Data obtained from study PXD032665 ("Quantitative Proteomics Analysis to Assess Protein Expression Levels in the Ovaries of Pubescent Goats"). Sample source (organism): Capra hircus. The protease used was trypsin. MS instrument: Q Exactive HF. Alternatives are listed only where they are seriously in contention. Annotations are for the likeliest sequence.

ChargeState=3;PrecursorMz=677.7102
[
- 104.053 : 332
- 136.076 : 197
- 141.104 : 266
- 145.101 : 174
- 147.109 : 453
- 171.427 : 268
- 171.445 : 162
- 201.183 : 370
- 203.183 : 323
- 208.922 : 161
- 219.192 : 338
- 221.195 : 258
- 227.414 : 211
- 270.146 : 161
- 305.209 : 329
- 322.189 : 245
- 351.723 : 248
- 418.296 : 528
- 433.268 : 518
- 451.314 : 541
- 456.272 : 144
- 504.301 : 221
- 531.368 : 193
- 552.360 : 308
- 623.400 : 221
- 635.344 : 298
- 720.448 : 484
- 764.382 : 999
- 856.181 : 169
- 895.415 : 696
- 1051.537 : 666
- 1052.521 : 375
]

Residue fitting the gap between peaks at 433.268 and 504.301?
Observed 71.033, residue mass 71.037, matched to alanine (A).

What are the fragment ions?
m/z 764.382: b4
m/z 895.415: b5
m/z 451.314: y1
m/z 433.268: b1
m/z 720.448: y4
m/z 104.053: immonium M
m/z 305.209: tag ion
m/z 552.360: y2
m/z 635.344: b3
m/z 351.723: y4-18^2
m/z 504.301: b2
m/z 623.400: y3

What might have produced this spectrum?
1. (itraq8)-QAMEMVGFLPATK(itraq8)	very high, 99%

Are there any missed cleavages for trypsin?
The peptide contains none.

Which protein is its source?
Myosin IXB (MYO9B, A0A452E9N9), residues 390 to 402; it is shared, with other genes numbering 5.